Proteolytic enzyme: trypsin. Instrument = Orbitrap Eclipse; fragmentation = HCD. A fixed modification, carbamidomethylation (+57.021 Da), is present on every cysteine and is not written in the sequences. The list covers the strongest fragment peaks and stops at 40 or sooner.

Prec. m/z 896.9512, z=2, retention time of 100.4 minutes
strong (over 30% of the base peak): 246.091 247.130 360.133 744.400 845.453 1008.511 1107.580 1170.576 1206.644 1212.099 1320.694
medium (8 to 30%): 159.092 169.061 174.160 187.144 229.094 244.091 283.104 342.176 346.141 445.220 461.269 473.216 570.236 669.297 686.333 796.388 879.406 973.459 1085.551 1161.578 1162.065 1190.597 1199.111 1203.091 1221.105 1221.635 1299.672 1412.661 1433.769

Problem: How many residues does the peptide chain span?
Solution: Length: 15 residues.

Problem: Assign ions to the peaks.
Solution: 461.269 is y4, 744.400 is y6 +PW, 845.453 is y7 +T, 1008.511 is y8 +Y, 1107.580 is y9 +V, 1206.644 is y10 +V, 1320.694 is y11 +N, 1433.769 is y12 +I, 246.091 is b2 +MN, 360.133 is b3 +N, 473.216 is b4 +I, 686.333 is b6 +NV, 570.236 is b5-NH3, 669.297 is b6-NH3, 445.220 is a4, 229.094 is internal NN, 342.176 is internal NNI, 159.092 is imm(W)

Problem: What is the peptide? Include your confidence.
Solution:
- MNNINVVYTPWSNLK (confidence 0.99)

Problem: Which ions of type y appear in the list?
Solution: y4, y6, y7, y8, y9, y10, y11 and y12.

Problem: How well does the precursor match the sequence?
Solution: Calc. m/z 896.9562, error -5.5 ppm.

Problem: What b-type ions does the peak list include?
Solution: b2, b3, b4 and b6.